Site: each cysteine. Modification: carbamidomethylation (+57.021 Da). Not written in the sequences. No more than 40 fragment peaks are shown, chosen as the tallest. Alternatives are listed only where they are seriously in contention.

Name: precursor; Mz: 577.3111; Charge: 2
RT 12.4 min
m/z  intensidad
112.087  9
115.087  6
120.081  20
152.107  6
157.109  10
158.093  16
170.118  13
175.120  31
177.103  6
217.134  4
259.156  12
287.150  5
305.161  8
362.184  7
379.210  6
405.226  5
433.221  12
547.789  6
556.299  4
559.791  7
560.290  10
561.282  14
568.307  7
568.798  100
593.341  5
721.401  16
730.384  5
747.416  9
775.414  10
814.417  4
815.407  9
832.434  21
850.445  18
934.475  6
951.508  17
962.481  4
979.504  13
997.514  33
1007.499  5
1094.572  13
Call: RFEQK(+86.04)GFR, probable
PTMs: hydroxyisobutyrylation on K5 | Elemental formula: C52H80N16O14 | Matched intensity: 80% | Cleavages seen: 7 of 7 | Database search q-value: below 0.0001 | Order not fixed by the main ion series: none
Ion assignments: immonium R-NH3 (112.087); immonium F (120.081); y1-H2O+ (157.109); y1-NH3+ (158.093); y1+ (175.120); b2-NH3+ (287.150); y2-NH3+ (305.161); y3-NH3+ (362.184); y3+ (379.210); a3+ (405.226); b3+ (433.221); b4+ (561.282); precursor-H2O++ (568.307); precursor-NH3++ (568.798); y4+ (593.341); y5+ (721.401); a5+ (747.416); b5+ (775.414); b6-H2O+ (814.417); b6-NH3+ (815.407); b6+ (832.434); y6+ (850.445); a7+ (951.508); b7-NH3+ (962.481); b7+ (979.504); y7+ (997.514)

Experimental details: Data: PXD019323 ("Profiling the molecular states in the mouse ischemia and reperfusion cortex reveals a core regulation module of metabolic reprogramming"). The material is from Mus musculus. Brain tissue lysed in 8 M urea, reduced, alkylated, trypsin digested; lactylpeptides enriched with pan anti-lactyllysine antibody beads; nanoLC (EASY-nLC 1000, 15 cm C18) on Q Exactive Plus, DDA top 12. Digestion protease: trypsin. Acquired on Q Exactive Plus with HCD.